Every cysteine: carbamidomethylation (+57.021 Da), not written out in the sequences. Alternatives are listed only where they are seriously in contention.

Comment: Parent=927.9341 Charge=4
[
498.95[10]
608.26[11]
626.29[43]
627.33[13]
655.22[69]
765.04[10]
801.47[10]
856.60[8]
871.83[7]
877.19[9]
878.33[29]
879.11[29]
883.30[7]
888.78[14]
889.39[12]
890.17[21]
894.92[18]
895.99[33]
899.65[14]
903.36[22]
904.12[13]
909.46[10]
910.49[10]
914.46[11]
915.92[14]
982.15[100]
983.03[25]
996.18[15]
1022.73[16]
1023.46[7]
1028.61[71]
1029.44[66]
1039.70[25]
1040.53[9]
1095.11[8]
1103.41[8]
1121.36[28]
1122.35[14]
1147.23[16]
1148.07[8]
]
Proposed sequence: VGLDLGAPPSGTTSYSQDPPS(+79.97)PS(+79.97)PEDERLPLALGK (60%)
Peaks accounted for: y17²⁺ (982.15); y28³⁺ (1028.61); y17³⁺ (655.22); b7 (626.29); y18²⁺ (1039.70); y20²⁺ (1147.23); y24³⁺ (915.92); b7 13C (627.33); b10-H2O (889.39); b7-H2O (608.26); y9²⁺ (498.95); y14²⁺ (801.47); y24-H3PO4³⁺ (883.30)

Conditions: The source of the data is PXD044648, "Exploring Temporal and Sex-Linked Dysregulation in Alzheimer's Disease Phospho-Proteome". Sample source (organism): Mus musculus. The sample: material: hippocampus; time: 9 months of age; extract: TiO2-enriched phosphopeptides. Proteolysis was carried out with trypsin. Data were collected with CID fragmentation on LTQ Orbitrap Elite. Fragments were measured at unit resolution, so match them within 0.5 m/z.